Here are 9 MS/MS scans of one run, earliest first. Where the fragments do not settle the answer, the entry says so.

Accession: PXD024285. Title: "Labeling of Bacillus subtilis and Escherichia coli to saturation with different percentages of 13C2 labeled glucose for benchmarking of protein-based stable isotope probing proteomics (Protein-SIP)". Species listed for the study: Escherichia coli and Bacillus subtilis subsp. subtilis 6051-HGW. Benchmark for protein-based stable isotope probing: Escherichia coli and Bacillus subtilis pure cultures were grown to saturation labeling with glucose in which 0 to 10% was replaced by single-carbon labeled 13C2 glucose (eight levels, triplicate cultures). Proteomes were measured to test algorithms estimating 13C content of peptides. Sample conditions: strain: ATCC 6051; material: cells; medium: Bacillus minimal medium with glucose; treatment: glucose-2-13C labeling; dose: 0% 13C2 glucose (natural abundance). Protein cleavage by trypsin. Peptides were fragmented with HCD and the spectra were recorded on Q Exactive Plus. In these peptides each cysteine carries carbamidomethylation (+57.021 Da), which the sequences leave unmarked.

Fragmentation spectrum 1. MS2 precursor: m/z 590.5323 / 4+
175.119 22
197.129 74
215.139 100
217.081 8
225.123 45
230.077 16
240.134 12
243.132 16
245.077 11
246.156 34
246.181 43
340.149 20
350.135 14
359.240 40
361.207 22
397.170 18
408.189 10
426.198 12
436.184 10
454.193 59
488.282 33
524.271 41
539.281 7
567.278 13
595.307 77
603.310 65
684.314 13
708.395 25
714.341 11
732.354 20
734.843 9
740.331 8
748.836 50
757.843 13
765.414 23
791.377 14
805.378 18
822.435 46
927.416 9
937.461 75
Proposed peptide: ELEKENMERPEELEDELAR
Match probability: 90%
Elemental formula: C97H159N27O39S
Calculated mass: 2358.1009 Da
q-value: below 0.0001
Neutral mass: 2358.100 Da
Explained peaks:
175.119 22 y_1
197.129 74 n/a
215.139 100 a_2
217.081 8 internal ED-CO
225.123 45 b_2-H2O
230.077 16 n/a
240.134 12 n/a
243.132 16 b_2
245.077 11 internal ED
246.156 34 y_2
246.181 43 n/a
340.149 20 n/a
350.135 14 n/a
359.240 40 y_3
361.207 22 n/a
397.170 18 n/a
408.189 10 n/a
426.198 12 n/a
436.184 10 n/a
454.193 59 n/a
488.282 33 y_4
524.271 41 n/a
539.281 7 n/a
567.278 13 n/a
595.307 77 n/a
603.310 65 y_5
684.314 13 b_11-H2O²⁺
708.395 25 n/a
714.341 11 y_6-H2O
732.354 20 y_6
734.843 9 y_12-NH3²⁺
740.331 8 n/a
748.836 50 b_12-H2O²⁺
757.843 13 b_12²⁺
765.414 23 n/a
791.377 14 n/a
805.378 18 b_13-H2O²⁺
822.435 46 n/a
927.416 9 b_15-H2O²⁺
937.461 75 n/a
Likely also present: ELDGGLAYDVK [z=2] - 246.181 -> y_2; 361.207 -> y_3; 524.271 -> y_4; 595.307 -> y_5; 708.395 -> y_6; 765.414 -> y_7; 822.435 -> y_8; 937.461 -> y_9

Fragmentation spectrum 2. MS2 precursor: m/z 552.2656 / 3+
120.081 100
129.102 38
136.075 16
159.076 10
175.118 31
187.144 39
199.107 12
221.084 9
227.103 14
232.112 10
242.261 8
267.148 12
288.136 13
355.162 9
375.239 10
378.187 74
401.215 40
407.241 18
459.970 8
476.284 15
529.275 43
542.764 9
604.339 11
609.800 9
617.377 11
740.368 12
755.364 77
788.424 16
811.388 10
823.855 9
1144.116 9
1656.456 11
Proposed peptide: GTFFFTGAAPEQPER
Match probability: 90%
Elemental formula: C76H107N19O23
Calculated mass: 1653.7787 Da
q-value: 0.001
Neutral mass: 1653.775 Da
Explained peaks:
120.081 100 F immonium
129.102 38 n/a
136.075 16 n/a
159.076 10 b_2
175.118 31 y_1
187.144 39 n/a
199.107 12 internal PE-CO
221.084 9 n/a
227.103 14 internal PE
232.112 10 n/a
242.261 8 n/a
267.148 12 n/a
288.136 13 b_3-H2O
355.162 9 internal PEQ
375.239 10 n/a
378.187 74 y_6²⁺
401.215 40 y_3
407.241 18 n/a
459.970 8 n/a
476.284 15 n/a
529.275 43 y_4
542.764 9 n/a
604.339 11 n/a
609.800 9 n/a
617.377 11 n/a
740.368 12 n/a
755.364 77 y_6
788.424 16 n/a
811.388 10 n/a
823.855 9 n/a
1144.116 9 n/a
1656.456 11 n/a

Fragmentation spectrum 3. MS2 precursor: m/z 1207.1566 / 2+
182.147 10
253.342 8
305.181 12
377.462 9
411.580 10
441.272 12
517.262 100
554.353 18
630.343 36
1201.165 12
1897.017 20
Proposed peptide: VVIELVESEEKTASGIVLPDSAK
Match probability: 60%
Other contenders: something unlisted (confidence 40%)
Neutral mass: 2412.299 Da
Explained peaks:
182.147 10 n/a
253.342 8 n/a
305.181 12 y_3
377.462 9 n/a
411.580 10 n/a
441.272 12 b_4
517.262 100 y_5
554.353 18 b_5
630.343 36 y_6
1201.165 12 n/a
1897.017 20 n/a

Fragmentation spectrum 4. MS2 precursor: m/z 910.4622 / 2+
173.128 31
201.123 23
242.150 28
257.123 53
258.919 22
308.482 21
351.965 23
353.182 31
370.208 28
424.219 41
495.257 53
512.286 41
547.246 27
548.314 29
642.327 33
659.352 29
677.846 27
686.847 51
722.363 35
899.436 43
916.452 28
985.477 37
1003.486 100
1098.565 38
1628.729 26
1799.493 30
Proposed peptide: QLQAAFQESIQQAASIS
Match probability: 90%
Elemental formula: C78H126N22O28
Calculated mass: 1818.9112 Da
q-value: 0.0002
Neutral mass: 1818.910 Da
Explained peaks:
173.128 31 n/a
201.123 23 y_2-H2O
242.150 28 b_2
257.123 53 internal QQ
258.919 22 n/a
308.482 21 n/a
351.965 23 n/a
353.182 31 b_3-NH3
370.208 28 b_3
424.219 41 b_4-NH3
495.257 53 b_5-NH3
512.286 41 b_5
547.246 27 n/a
548.314 29 n/a
642.327 33 b_6-NH3
659.352 29 b_6
677.846 27 n/a
686.847 51 n/a
722.363 35 n/a
899.436 43 n/a
916.452 28 b_8
985.477 37 b_9-H2O
1003.486 100 b_9
1098.565 38 b_10-H2O
1628.729 26 n/a
1799.493 30 n/a

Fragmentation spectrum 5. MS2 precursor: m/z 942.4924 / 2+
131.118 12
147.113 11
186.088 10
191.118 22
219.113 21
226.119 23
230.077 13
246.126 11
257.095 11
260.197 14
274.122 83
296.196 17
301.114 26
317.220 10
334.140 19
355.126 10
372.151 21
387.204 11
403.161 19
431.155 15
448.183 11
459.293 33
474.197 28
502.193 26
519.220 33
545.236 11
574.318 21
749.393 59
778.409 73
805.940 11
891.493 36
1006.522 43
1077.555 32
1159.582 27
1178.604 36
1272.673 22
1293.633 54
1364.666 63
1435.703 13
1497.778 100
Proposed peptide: LCIPQIDEEQVLEGLK
Match probability: 90%
Elemental formula: C82H138N20O28S
Calculated mass: 1882.9710 Da
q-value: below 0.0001
Neutral mass: 1882.970 Da
Explained peaks:
131.118 12 n/a
147.113 11 y_1
186.088 10 n/a
191.118 22 n/a
219.113 21 n/a
226.119 23 n/a
230.077 13 n/a
246.126 11 a_2
257.095 11 n/a
260.197 14 y_2
274.122 83 b_2
296.196 17 n/a
301.114 26 n/a
317.220 10 y_3
334.140 19 n/a
355.126 10 n/a
372.151 21 n/a
387.204 11 b_3
403.161 19 n/a
431.155 15 n/a
448.183 11 n/a
459.293 33 n/a
474.197 28 n/a
502.193 26 n/a
519.220 33 n/a
545.236 11 n/a
574.318 21 n/a
749.393 59 y_13²⁺
778.409 73 n/a
805.940 11 y_14²⁺
891.493 36 n/a
1006.522 43 n/a
1077.555 32 n/a
1159.582 27 y_10
1178.604 36 n/a
1272.673 22 y_11
1293.633 54 n/a
1364.666 63 n/a
1435.703 13 n/a
1497.778 100 y_13
Likely also present: FADNAADTADIGFDAQLK [z=2] - 219.113 -> b_2; 334.140 -> b_3; 448.183 -> b_4; 459.293 -> y_4; 519.220 -> b_5; 574.318 -> y_5; 778.409 -> y_7; 891.493 -> y_8; 1006.522 -> y_9; 1077.555 -> y_10; 1178.604 -> y_11; 1293.633 -> y_12; 1364.666 -> y_13; 1435.703 -> y_14

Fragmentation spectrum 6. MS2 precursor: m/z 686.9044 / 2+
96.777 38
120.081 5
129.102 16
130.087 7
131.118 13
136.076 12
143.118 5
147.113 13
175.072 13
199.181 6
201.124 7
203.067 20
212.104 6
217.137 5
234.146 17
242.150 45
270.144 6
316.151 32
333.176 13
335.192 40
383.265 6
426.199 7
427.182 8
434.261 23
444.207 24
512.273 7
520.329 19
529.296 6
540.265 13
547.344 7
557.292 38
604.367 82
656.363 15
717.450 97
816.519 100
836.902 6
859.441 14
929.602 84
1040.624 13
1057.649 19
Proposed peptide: SDLQLVLGLVTSK
Match probability: 99%
Elemental formula: C61H109N15O20
Calculated mass: 1371.7973 Da
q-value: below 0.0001
Neutral mass: 1371.794 Da
Explained peaks:
96.777 38 n/a
120.081 5 n/a
129.102 16 y_1-H2O
130.087 7 y_1-NH3
131.118 13 n/a
136.076 12 n/a
143.118 5 n/a
147.113 13 y_1
175.072 13 a_2
199.181 6 n/a
201.124 7 internal VT
203.067 20 b_2
212.104 6 n/a
217.137 5 n/a
234.146 17 y_2
242.150 45 internal LQ
270.144 6 n/a
316.151 32 b_3
333.176 13 n/a
335.192 40 y_3
383.265 6 internal LVLG
426.199 7 b_4-H2O
427.182 8 b_4-NH3
434.261 23 y_4
444.207 24 b_4
512.273 7 n/a
520.329 19 y_10-H2O²⁺
529.296 6 a_5
540.265 13 b_5-NH3
547.344 7 y_5
557.292 38 b_5
604.367 82 y_6
656.363 15 b_6
717.450 97 y_7
816.519 100 y_8
836.902 6 n/a
859.441 14 n/a
929.602 84 y_9
1040.624 13 n/a
1057.649 19 n/a

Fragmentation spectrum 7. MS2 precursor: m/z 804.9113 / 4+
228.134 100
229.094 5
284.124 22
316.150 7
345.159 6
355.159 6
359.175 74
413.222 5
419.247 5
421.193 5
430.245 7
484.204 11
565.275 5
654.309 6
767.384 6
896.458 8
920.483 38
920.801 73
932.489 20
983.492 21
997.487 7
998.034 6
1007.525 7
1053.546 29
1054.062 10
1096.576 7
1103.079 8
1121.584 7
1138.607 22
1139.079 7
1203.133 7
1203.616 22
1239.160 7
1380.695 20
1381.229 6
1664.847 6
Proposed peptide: LNMVPDAAEAVIEGPKNEEILSSFKDMLR
Match probability: 90%
Elemental formula: C140H230N36O46S2
Calculated mass: 3215.6206 Da
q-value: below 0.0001
Neutral mass: 3215.616 Da
Explained peaks:
228.134 100 b_2
229.094 5 n/a
284.124 22 internal PDA
316.150 7 n/a
345.159 6 internal NMV
355.159 6 internal PDAA
359.175 74 b_3
413.222 5 n/a
419.247 5 y_3
421.193 5 n/a
430.245 7 n/a
484.204 11 internal PDAAE
565.275 5 n/a
654.309 6 n/a
767.384 6 n/a
896.458 8 y_7
920.483 38 y_25³⁺
920.801 73 n/a
932.489 20 y_16²⁺
983.492 21 y_8
997.487 7 n/a
998.034 6 n/a
1007.525 7 n/a
1053.546 29 y_18²⁺
1054.062 10 n/a
1096.576 7 y_9
1103.079 8 y_19²⁺
1121.584 7 n/a
1138.607 22 y_20²⁺
1139.079 7 n/a
1203.133 7 y_21²⁺
1203.616 22 n/a
1239.160 7 n/a
1380.695 20 n/a
1381.229 6 n/a
1664.847 6 n/a

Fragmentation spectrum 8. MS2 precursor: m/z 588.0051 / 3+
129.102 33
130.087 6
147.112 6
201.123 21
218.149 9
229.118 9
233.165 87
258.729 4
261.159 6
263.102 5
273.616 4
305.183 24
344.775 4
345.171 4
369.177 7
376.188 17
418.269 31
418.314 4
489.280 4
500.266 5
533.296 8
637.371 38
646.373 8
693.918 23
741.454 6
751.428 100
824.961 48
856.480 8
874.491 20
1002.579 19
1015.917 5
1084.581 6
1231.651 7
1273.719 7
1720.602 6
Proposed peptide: LFDITGLKDIIDISAK
Match probability: 99%
Elemental formula: C81H136N18O25
Calculated mass: 1760.9924 Da
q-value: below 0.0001
Neutral mass: 1760.993 Da
Explained peaks:
129.102 33 y_1-H2O
130.087 6 y_1-NH3
147.112 6 y_1
201.123 21 y_2-NH3
218.149 9 y_2
229.118 9 internal DI
233.165 87 a_2
258.729 4 n/a
261.159 6 b_2
263.102 5 internal FD
273.616 4 n/a
305.183 24 y_3
344.775 4 n/a
345.171 4 n/a
369.177 7 n/a
376.188 17 b_3
418.269 31 y_4
418.314 4 n/a
489.280 4 b_4
500.266 5 n/a
533.296 8 y_5
637.371 38 y_12²⁺
646.373 8 y_6
693.918 23 y_13²⁺
741.454 6 y_7-H2O
751.428 100 y_14²⁺
824.961 48 y_15²⁺
856.480 8 y_8-H2O
874.491 20 y_8
1002.579 19 y_9
1015.917 5 n/a
1084.581 6 n/a
1231.651 7 n/a
1273.719 7 y_12
1720.602 6 n/a

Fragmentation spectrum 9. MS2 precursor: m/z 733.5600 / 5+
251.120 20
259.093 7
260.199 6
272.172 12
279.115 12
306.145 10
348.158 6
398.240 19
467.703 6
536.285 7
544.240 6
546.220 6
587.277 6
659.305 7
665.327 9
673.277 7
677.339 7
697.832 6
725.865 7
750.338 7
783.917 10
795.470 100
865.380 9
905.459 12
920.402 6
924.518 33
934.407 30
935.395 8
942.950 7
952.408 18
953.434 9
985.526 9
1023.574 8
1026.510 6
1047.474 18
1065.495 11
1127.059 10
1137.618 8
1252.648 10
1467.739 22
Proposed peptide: MFTEQLDSIISFAEELNEVNTDNVEPTTHVLK
Match probability: 90%
Elemental formula: C160H251N39O57S
Calculated mass: 3662.7662 Da
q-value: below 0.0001
Neutral mass: 3662.764 Da
Explained peaks:
251.120 20 a_2
259.093 7 internal EE
260.199 6 y_2
272.172 12 n/a
279.115 12 b_2
306.145 10 internal SFA
348.158 6 n/a
398.240 19 y_7²⁺
467.703 6 n/a
536.285 7 internal PTTHV
544.240 6 n/a
546.220 6 n/a
587.277 6 n/a
659.305 7 n/a
665.327 9 n/a
673.277 7 n/a
677.339 7 n/a
697.832 6 n/a
725.865 7 y_13-NH3²⁺
750.338 7 b_6
783.917 10 y_14²⁺
795.470 100 y_7
865.380 9 b_7
905.459 12 y_16²⁺
920.402 6 n/a
924.518 33 y_8
934.407 30 b_8-H2O
935.395 8 b_8-NH3
942.950 7 n/a
952.408 18 b_8
953.434 9 n/a
985.526 9 n/a
1023.574 8 y_9
1026.510 6 y_18²⁺
1047.474 18 b_9-H2O
1065.495 11 b_9
1127.059 10 n/a
1137.618 8 y_10
1252.648 10 y_11
1467.739 22 y_13